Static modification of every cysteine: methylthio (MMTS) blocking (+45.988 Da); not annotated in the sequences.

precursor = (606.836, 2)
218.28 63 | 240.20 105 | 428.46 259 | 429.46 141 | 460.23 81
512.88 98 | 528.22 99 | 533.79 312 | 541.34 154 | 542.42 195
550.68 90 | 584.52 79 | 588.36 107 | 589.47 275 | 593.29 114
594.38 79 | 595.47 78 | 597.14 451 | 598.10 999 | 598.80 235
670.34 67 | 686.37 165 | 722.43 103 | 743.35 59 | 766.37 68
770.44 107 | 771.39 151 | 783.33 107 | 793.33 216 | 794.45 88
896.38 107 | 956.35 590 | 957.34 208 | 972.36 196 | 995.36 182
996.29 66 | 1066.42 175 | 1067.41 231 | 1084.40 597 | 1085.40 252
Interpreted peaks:
  593.29 y(5)
  722.43 y(6) +E
  793.33 y(7) +A
  956.35 y(8) +Y
  1084.40 y(9) +Q
  783.33 b(6)
  896.38 b(7) +L
  995.36 b(8) +V
  1066.42 b(9) +A
  1067.41 y(9)-NH3
  766.37 b(6)-NH3
  533.79 b(9)++ or y(9)-H2O++
  598.10 precursor-H2O++
  794.45 y(7) M+1
  957.34 y(8) M+1
  996.29 b(8) M+1
  1085.40 y(9) M+1
Ranking:
1. KQYAEYLVAK - 0.99
Chemical formula: C57H89N13O16
Calculated monoisotopic mass: 1211.6550 Da
Matched intensity: 57%
Cleavages seen: 9 of 9

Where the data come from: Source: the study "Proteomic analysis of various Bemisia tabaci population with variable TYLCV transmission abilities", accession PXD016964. The specimen is from Bemisia tabaci. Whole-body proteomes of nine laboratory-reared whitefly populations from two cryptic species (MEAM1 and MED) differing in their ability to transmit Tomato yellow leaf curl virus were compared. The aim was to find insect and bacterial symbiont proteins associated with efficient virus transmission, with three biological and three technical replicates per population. Experimental condition: material: whole adult insects; medium: cotton seedlings. Digestion enzyme: trypsin. Instrument of acquisition: LTQ Orbitrap Velos. Expect fragment mass errors of up to 0.5 m/z.